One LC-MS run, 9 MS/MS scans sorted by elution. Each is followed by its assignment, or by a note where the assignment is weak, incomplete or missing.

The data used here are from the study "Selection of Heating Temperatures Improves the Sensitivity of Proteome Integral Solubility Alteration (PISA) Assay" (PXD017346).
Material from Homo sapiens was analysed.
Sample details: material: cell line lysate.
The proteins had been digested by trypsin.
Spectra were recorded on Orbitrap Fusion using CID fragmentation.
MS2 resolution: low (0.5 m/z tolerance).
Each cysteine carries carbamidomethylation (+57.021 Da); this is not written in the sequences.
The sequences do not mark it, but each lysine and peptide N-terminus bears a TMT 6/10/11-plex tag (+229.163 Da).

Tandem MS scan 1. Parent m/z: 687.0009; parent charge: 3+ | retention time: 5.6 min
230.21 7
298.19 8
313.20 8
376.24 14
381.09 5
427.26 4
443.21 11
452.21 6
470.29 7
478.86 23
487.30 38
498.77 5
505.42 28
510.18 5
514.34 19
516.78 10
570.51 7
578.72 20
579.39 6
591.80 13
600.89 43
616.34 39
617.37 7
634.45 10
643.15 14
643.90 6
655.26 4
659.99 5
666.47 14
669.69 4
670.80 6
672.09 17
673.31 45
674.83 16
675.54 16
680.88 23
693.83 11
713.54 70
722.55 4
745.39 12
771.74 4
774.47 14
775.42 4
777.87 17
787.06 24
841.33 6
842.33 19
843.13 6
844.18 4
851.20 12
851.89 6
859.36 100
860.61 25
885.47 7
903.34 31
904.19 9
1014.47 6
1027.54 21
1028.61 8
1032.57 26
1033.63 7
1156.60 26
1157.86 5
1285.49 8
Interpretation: none found

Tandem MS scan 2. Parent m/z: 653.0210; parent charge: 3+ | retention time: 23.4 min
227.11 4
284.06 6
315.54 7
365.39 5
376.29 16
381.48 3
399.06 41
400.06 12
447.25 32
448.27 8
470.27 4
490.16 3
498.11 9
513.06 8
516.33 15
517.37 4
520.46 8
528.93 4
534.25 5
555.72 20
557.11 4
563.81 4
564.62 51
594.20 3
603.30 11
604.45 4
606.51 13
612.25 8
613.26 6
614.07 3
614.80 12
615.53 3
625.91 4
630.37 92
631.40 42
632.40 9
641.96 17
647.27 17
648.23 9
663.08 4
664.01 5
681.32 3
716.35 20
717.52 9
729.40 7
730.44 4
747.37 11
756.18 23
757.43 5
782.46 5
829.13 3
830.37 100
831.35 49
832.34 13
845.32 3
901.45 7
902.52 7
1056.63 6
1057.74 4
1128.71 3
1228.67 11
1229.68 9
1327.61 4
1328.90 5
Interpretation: EMILNPEGDVNS(-h2o)AK
Confidence in the match: 0.85
Next best: none in contention
Monoisotopic mass: 1956.0392 Da
Precursor mass error: +1.0 ppm
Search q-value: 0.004
Protein: RNA-binding protein 12 (RBM12, Q9NTZ6)
Location: 530-543
Peak identities:
mz,ion
365.39,y5²⁺
376.29,y1
447.25,y2
448.27,y2 13C
490.16,b2
516.33,y3
517.37,y3 13C
528.93,b7²⁺
555.72,y9-NH3²⁺ or y9-H2O²⁺
564.62,y9²⁺
603.30,b3
604.45,b3 13C
612.25,y10-H2O²⁺ or y4-H2O
614.80,b9²⁺
630.37,y4
631.40,y4 13C
647.27,parent-H2O³⁺
716.35,b4
717.52,b4 13C
729.40,y5
730.44,y5 13C
747.37,b12-H2O²⁺ or b12-NH3²⁺
756.18,b12²⁺
782.46,b13-H2O²⁺
830.37,b5
831.35,b5 13C
901.45,y7
1056.63,b7
1057.74,b7 13C
1228.67,b9
1229.68,b9 13C
1327.61,b10

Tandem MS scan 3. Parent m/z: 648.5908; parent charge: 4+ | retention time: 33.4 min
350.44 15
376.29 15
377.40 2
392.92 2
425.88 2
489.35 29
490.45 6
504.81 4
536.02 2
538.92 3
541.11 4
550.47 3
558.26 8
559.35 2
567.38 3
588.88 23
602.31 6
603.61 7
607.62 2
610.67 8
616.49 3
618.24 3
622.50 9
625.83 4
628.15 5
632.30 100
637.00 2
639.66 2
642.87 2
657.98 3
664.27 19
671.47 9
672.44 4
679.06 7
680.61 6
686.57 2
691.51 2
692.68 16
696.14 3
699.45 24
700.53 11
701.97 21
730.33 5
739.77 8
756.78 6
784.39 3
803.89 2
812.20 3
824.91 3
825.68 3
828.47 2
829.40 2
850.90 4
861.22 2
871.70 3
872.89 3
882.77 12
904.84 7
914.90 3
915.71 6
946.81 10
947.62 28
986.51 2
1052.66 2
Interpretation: NVDLLSDM(ox)VQEHDEPILK plus a sodium ion in place of a proton (+21.982 Da), site not determined
Confidence in the match: 0.90
Next best: none in contention
Protein: Nucleosome assembly protein 1-like 1 (NAP1L1, P55209)
Location: 177-194
Peak identities:
mz,ion
350.44,y4²⁺
376.29,y1
377.40,y1 13C
489.35,y2
490.45,y2 13C
558.26,b3
559.35,b3 13C
671.47,b4 or y9-H2O²⁺
699.45,y4
700.53,y4 13C
784.39,b5
824.91,b12²⁺
828.47,y5
882.77,b13²⁺
946.81,b14²⁺
986.51,b7

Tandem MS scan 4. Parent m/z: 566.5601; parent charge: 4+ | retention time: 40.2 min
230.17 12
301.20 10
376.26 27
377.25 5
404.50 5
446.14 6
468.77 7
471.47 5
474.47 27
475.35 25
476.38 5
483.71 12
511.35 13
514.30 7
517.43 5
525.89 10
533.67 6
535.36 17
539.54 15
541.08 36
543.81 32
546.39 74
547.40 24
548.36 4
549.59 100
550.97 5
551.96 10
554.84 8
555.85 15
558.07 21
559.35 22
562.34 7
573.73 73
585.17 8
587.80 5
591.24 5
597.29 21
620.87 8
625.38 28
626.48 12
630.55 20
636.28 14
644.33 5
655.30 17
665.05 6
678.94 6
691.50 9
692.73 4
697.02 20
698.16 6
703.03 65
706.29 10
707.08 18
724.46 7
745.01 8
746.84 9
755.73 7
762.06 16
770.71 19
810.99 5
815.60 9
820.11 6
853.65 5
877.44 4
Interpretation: APLNVQFNSPLPGDAVK with a calcium ion in place of two protons (+37.947 Da) (unlocalised)
Confidence in the match: 0.90
Next best: none in contention
Protein: Filamin-B (FLNB, O75369)
Location: 878-894
Peak identities:
mz,ion
301.20,b1
376.26,y1
377.25,y1 13C
475.35,y2
476.38,y2 13C
511.35,b3
546.39,y3
547.40,y3 13C
625.38,b4
626.48,b4 13C
697.02,b11-H2O²⁺
706.29,y11²⁺ or b11²⁺
724.46,b5
770.71,y12²⁺
820.11,y13²⁺

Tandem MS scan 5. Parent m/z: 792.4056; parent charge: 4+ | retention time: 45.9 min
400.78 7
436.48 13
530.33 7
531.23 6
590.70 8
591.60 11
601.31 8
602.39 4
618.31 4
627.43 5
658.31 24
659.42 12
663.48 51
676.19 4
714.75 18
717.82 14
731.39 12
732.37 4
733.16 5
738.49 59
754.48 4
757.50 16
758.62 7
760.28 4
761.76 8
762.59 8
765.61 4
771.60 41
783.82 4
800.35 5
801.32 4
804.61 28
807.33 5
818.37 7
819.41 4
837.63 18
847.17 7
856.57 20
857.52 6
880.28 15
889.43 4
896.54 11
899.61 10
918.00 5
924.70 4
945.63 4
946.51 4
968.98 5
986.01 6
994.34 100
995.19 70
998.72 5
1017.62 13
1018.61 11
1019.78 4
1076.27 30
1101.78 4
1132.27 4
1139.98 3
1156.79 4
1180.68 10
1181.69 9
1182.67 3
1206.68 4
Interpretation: VSDSISAQYPVVDHEFDAVVVGAGGAGLR, carrying a sodium ion in place of a proton (+21.982 Da) at an undetermined site
Confidence in the match: 0.90
Next best: none in contention
Protein: Succinate dehydrogenase [ubiquinone] flavoprotein subunit, mitochondrial (SDHA, P31040)
Location: 47-75
Peak identities:
mz,ion
530.33,y6
601.31,y7
618.31,b4
658.31,y8
659.42,y8 13C
663.48,y20³⁺
717.82,y21³⁺
731.39,b5
732.37,b5 13C
738.49,b12²⁺
757.50,y9
758.62,y9 13C
837.63,y17-H2O²⁺
856.57,y10
857.52,y10 13C
945.63,y19²⁺
994.34,y20²⁺
1017.62,b8
1018.61,b8 13C
1180.68,b9
1181.69,b9 13C

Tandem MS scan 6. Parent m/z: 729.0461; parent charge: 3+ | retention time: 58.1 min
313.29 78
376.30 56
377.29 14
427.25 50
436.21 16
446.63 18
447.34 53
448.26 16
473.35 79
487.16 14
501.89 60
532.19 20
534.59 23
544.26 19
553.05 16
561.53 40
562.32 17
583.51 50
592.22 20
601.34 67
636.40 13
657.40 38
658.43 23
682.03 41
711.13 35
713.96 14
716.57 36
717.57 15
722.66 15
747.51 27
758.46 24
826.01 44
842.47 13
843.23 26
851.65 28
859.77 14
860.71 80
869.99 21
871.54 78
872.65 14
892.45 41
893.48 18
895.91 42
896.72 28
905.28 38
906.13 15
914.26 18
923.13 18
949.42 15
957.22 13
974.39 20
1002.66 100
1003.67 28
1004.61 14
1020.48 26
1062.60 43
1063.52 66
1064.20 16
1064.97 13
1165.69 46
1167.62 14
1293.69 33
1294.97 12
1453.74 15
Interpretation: SNILTLMYQCMQD(-h2o)K
Confidence in the match: 0.90
Next best: none in contention
Monoisotopic mass: 2184.1147 Da
Precursor mass error: +0.8 ppm
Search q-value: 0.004
Protein: Transportin-1 (TNPO1, Q92973)
Location: 674-687
Peak identities:
mz,ion
376.30,y1
377.29,y1 13C
473.35,y2
501.89,b7²⁺
544.26,b3
583.51,b8²⁺
592.22,y7²⁺
601.34,y3
657.40,b4
758.46,b5
871.54,b6
872.65,b6 13C
892.45,y5
893.48,y5 13C
905.28,b13²⁺
1002.66,b7
1003.67,b7 13C
1020.48,y6
1165.69,b8
1293.69,b9
1453.74,b10

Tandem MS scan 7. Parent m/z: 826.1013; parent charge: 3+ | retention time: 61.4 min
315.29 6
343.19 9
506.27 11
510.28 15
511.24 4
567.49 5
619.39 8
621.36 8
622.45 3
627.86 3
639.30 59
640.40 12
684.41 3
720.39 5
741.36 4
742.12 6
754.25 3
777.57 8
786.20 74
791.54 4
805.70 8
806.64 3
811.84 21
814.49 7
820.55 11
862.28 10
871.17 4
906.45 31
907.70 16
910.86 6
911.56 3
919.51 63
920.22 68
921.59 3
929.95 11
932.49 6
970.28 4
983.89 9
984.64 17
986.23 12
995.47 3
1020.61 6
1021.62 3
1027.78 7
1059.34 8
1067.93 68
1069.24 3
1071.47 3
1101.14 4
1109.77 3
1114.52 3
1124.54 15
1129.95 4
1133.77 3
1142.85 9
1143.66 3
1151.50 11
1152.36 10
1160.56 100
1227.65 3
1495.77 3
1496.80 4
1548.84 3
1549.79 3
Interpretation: not identified

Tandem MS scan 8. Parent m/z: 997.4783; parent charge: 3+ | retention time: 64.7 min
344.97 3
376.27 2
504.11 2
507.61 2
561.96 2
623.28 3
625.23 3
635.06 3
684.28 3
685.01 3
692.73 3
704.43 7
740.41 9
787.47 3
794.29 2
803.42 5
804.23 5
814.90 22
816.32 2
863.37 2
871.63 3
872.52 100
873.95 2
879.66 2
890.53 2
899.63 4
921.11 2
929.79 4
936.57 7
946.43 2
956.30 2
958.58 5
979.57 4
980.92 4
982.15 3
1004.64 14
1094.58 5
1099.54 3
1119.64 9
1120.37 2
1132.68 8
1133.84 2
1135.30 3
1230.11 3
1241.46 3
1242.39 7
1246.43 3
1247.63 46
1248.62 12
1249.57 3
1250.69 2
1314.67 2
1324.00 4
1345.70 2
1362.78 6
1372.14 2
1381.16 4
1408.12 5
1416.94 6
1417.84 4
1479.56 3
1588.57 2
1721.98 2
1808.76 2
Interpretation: DYPVVSIEDPFDQDDWGAWQK with a sodium ion in place of a proton (+21.982 Da) (unlocalised)
Confidence in the match: 0.90
Next best: none in contention
Protein: Alpha-enolase (ENO1, P06733)
Location: 286-306
Peak identities:
mz,ion
376.27,y1
704.43,b4
803.42,b5
814.90,b12²⁺
872.52,b6-H2O
890.53,b6
921.11,y13-H2O²⁺
936.57,b14²⁺
1004.64,y6
1094.58,y16²⁺
1119.64,y7
1132.68,b8
1133.84,b8 13C
1242.39,y19²⁺
1345.70,y9-NH3
1362.78,y9
1721.98,y12

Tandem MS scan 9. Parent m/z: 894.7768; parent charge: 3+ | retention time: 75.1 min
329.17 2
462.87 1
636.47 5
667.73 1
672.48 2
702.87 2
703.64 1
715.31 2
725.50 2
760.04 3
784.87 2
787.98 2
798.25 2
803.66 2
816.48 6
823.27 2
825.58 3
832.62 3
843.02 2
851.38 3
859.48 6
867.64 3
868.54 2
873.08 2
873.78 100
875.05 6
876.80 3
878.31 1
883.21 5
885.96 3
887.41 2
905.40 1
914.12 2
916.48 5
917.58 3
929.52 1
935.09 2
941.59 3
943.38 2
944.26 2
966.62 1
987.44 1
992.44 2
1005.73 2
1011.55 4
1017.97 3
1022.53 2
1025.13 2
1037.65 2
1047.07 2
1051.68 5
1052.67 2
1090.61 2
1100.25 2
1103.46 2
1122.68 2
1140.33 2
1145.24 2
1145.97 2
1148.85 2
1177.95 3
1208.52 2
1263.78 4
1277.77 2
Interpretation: VFIM(ox)DNCEELIPEYLNFIR plus a sodium ion in place of a proton (+21.982 Da), site not determined
Confidence in the match: 0.40
Next best: none in contention
Peak identities:
mz,ion
816.48,b11²⁺
825.58,y6
873.78,b5
1051.68,y8
1052.67,y8 13C